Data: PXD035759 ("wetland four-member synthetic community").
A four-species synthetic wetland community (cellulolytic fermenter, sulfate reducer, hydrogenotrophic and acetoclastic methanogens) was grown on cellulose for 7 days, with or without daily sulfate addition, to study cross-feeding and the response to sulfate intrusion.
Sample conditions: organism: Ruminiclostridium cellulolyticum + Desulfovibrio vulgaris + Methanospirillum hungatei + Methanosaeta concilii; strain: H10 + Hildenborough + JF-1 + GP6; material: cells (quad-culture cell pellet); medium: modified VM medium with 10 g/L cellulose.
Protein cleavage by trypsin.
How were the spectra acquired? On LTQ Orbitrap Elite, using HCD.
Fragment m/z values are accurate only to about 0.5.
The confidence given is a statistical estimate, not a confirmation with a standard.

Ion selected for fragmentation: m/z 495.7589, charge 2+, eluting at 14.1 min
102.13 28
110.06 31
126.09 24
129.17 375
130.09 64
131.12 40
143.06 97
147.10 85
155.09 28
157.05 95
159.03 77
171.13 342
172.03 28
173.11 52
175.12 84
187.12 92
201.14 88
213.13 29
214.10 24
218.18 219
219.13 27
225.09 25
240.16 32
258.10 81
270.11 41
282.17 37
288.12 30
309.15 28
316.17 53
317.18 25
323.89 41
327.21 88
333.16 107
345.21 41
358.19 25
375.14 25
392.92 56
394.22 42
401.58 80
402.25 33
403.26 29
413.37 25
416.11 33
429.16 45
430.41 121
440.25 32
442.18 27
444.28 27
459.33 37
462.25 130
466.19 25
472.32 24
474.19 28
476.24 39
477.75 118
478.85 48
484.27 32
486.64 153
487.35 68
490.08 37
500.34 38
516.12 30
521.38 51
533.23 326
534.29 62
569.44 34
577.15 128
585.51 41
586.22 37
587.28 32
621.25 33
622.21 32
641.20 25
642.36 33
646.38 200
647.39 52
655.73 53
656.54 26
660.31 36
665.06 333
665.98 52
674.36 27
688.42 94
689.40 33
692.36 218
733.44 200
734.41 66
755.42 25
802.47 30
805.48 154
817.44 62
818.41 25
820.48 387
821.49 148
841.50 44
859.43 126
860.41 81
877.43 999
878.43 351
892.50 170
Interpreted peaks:
147.10: y1+ +K
218.18: y2+ +A
333.16: y3+ +D
462.25: y4+ +E
533.23: y5+ +A
646.38: y6+ +L
733.44: y7+ +S
820.48: y8+ +S
877.43: y9+ +G
171.13: b2+ +IG
258.10: b3+ +S
345.21: b4+ +S
129.17: y1-H2O+
201.14: y2-NH3+
316.17: y3-NH3+
444.28: y4-H2O+
802.47: y8-H2O+
859.43: y9-H2O+
240.16: b3-H2O+
327.21: b4-H2O+
440.25: b5-H2O+
755.42: b8-H2O+
143.06: a2+
486.64: precursor-H2O++
534.29: y5+ M+1
647.39: y6+ M+1
734.41: y7+ M+1
821.49: y8+ M+1
878.43: y9+ M+1
Sequences that fit: {"IGSSLAEDAK": 0.99}
Monoisotopic mass: 989.5029 Da
Precursor mass error: +0.3 ppm
Bonds covered: 9 of 9
Neutral mass: 989.503 Da
Stretches of unproven order: none